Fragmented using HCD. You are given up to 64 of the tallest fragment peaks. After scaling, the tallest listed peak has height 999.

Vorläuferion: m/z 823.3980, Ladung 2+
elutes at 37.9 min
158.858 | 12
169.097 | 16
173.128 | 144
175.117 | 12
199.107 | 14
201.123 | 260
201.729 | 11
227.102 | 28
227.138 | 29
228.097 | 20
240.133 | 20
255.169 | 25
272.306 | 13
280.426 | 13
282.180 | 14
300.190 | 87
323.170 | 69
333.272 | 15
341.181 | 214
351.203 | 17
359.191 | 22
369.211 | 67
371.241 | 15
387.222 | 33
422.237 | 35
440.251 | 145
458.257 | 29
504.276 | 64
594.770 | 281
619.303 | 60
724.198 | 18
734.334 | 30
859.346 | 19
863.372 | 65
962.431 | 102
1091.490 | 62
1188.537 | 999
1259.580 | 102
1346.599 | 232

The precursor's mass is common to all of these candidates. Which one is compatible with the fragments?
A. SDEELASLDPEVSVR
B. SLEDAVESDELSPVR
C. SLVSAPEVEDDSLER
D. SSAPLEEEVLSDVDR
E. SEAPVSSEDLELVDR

C, SLVSAPEVEDDSLER.

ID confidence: very strong, 99%
Explained peaks: 175.117 (y1 +R), 504.276 (y4 +SLE), 619.303 (y5 +D), 734.334 (y6 +D), 863.372 (y7 +E), 962.431 (y8 +V), 1091.490 (y9 +E), 1188.537 (y10 +P), 594.770 (y10++), 1259.580 (y11 +A), 1346.599 (y12 +S), 201.123 (b2 +SL), 300.190 (b3 +V), 387.222 (b4 +S), 458.257 (b5 +A), 282.180 (b3-H2O), 369.211 (b4-H2O), 440.251 (b5-H2O), 173.128 (a2), 169.097 (internal AP), 199.107 (internal PE-CO), 227.102 (internal PE)